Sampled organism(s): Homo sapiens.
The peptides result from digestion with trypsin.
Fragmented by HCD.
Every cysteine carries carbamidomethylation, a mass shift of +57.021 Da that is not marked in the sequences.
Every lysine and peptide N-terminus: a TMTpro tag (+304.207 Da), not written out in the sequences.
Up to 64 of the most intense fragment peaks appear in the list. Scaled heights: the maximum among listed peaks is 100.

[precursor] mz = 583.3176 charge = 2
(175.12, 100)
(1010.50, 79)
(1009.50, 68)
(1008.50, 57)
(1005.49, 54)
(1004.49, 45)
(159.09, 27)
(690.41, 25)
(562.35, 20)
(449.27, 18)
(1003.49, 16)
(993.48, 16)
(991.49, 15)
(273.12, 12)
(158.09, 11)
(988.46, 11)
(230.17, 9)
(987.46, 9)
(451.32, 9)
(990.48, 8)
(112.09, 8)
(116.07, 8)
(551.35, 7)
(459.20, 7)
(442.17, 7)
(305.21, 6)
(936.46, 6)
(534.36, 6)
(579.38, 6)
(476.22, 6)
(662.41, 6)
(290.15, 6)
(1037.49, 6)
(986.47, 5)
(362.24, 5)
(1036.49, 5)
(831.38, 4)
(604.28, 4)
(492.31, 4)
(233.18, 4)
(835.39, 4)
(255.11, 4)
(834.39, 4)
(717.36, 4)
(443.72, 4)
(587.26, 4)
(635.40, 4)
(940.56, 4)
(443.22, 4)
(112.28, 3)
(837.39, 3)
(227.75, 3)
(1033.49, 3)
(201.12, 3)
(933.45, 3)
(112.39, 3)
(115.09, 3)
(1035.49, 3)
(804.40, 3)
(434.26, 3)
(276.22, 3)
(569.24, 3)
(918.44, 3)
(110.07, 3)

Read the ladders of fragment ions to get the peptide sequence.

Precursor: m/z 583.3176; charge: 2+; neutral mass: 1164.621 Da.

y ions read from the C-terminal end; the starting point is water plus a proton (19.018):
y1 175.12: +156.10 = R
y2 290.15: +115.03 = D
y3 476.22: +186.07 = W
y4 604.28: +128.06 = Q
y5 717.36: +113.08 = L/I
y6 804.40: +87.04 = S
The last y ion falls 361.23 short of MH+, which corresponds to G with the terminal +304.21

b ions: N-terminus first, starting mass one proton (1.007):
b1 362.24: +361.23 = G with the terminal +304.21
b2 449.27: +87.03 = S
b3 562.35: +113.08 = L/I
b4 690.41: +128.06 = Q
The whole peptide (MH+ - H2O) lies 457.21 above the last b ion, matching a gap, left open

GSLQWDR matches; calculated mass 1164.621 Da. The steps do not tell L from I, so the letters chosen there are not shown by the ladders.

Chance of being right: 0.99
Explained peaks: 112.09: imm(R-NH3); 158.09: y1-NH3; 159.09: imm(W); 175.12: y1; 273.12: y2-NH3; 290.15: y2; 305.21: intact tag; 362.24: b1; 449.27: b2; 459.20: y3-NH3; 476.22: y3; 534.36: a3; 562.35: b3; 587.26: y4-NH3; 604.28: y4; 662.41: a4; 690.41: b4; 717.36: y5; 804.40: y6